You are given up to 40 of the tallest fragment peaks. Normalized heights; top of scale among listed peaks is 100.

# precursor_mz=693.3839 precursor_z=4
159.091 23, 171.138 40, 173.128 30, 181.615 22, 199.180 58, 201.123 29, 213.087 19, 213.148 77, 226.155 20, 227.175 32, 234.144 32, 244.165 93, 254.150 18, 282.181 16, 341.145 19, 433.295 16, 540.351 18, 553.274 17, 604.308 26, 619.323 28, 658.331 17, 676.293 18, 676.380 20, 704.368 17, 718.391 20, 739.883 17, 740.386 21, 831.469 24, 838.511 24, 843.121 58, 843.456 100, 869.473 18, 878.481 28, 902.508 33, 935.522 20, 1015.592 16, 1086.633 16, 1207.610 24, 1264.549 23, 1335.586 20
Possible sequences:
* GIGLRIVEKLLAC(cam)DMTVVMGVRDPK (60%)
Fragment ions:
226.155 y2-H2O
244.165 y2
540.351 b10^2
838.511 b8
843.121 b23^3
843.456 b23^3 isotope
935.522 b17^2

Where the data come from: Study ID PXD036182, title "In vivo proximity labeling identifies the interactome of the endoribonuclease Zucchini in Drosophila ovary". Origin (species): Drosophila melanogaster. Digest: trypsin. Mass spectrometer: Orbitrap Eclipse. Fragmentation method: HCD.